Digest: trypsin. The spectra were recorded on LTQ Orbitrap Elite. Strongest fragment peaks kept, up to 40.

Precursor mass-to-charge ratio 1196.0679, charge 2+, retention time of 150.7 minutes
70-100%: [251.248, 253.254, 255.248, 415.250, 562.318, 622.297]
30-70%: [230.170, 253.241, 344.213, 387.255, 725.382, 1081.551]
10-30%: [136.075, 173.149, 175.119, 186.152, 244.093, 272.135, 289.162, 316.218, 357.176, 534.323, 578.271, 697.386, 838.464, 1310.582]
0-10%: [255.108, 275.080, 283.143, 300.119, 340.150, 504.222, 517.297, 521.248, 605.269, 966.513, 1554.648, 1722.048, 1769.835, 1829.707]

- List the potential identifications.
  (tmt)-NAFYLQDIC(cam)NSVDTTMNR (confident)

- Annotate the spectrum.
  [(136.075, "imm Y"), (175.119, "y1"), (230.170, "tag ion"), (244.093, "internal-QD"), (272.135, "y2-NH3"), (275.080, "internal-C(cam)N"), (289.162, "y2"), (316.218, "a1"), (344.213, "b1"), (357.176, "internal-LQD"), (387.255, "a2"), (415.250, "b2"), (504.222, "y4-NH3"), (521.248, "y4"), (534.323, "a3"), (562.318, "b3"), (605.269, "y5-NH3"), (622.297, "y5"), (697.386, "a4"), (725.382, "b4"), (838.464, "b5"), (1081.551, "b7"), (1310.582, "y11"), (1769.835, "b13")]

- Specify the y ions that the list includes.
  y1, y2, y4, y5 and y11.

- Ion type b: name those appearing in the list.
  b1, b2, b3, b4, b5, b7 and b13.

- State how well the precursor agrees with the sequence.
  theoretical_mz=1196.0672; error=+0.6 ppm.

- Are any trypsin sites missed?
  Zero missed sites.